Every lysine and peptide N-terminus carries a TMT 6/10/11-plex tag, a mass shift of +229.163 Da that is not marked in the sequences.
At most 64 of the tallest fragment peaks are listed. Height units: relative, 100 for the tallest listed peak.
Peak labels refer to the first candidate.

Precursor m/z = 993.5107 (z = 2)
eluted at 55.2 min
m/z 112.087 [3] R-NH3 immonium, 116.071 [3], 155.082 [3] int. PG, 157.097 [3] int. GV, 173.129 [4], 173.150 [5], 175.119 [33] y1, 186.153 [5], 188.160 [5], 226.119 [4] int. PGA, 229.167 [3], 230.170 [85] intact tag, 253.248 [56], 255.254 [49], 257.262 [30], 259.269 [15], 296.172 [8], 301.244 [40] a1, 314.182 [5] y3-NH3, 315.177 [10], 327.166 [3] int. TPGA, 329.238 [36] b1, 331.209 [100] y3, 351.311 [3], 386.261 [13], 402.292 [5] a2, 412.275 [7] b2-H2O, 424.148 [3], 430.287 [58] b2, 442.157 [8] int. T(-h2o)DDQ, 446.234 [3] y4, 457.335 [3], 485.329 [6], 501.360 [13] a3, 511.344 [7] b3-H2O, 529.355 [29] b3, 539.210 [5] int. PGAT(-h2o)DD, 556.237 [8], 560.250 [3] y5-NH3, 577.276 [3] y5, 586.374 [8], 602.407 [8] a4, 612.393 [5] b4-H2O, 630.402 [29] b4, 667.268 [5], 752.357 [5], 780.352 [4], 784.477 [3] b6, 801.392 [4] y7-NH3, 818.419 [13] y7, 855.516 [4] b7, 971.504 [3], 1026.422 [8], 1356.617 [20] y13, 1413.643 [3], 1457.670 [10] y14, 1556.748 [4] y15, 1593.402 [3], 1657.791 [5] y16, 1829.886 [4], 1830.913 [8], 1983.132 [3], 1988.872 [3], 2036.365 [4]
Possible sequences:
  VTVTPGAT(-h2o)DDQIMDGVR (35%)
  VTVTPGATD(-h2o)DQIMDGVR (30%)
  VTVTPGATDD(-h2o)QIMDGVR (25%)
Positional isomers that this scan does not fully resolve.
Precursor neutral mass: 1985.007 Da

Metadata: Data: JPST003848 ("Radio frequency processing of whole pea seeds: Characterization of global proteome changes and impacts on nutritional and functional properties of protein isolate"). The material is from Lathyrus oleraceus subsp. oleraceus. Sample conditions: material: seed protein isolate. Cleaved with trypsin. Acquisition was done on Q Exactive.